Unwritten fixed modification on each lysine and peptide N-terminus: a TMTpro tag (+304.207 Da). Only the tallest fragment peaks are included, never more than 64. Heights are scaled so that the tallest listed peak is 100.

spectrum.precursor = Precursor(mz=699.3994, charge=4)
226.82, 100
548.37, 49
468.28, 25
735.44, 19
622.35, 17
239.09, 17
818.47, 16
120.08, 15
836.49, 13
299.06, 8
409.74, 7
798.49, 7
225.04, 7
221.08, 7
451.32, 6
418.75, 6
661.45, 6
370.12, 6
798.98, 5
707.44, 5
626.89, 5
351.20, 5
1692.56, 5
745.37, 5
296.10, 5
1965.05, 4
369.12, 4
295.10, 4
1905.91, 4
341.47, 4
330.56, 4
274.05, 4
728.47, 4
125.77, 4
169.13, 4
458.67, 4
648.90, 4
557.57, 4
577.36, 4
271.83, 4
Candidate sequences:
* YPGLTFESPVFVNGAIHLPK: 99%
Elemental formula: C121[13C]14H206N26[15N]4O33 | Mass error: -1.1 ppm | Share of listed intensity explained: 42% | Cleavages seen: 9 of 19 | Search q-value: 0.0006 | From protein: Uncharacterized protein (Bd2726, Q6MJP4) | Protein's organism: Bdellovibrio bacteriovorus | Measured neutral mass: 2793.568 Da | Order not fixed by the main ion series: P2-G3, F6-F11, N13-H17
Matched peaks: Imm-F (120.08) | y_1 (451.32) | b_1 (468.28) | y_2 (548.37) | y_8 2+ (577.36) | b_3 (622.35) | y_9 2+ (626.89) | y_3 (661.45) | a_4 (707.44) | b_4 (735.44) | b_5-H2O (818.47) | b_5 (836.49)

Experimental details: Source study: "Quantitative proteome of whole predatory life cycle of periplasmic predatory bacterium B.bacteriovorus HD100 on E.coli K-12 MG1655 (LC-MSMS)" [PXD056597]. Taxon: Bdellovibrio bacteriovorus HD100. Sample conditions: strain: HD100 and K-12 MG1655; material: cell pellet; genotype: wild type; medium: Ca/HEPES buffer. Digested with trypsin. Recorded on Orbitrap Fusion Lumos.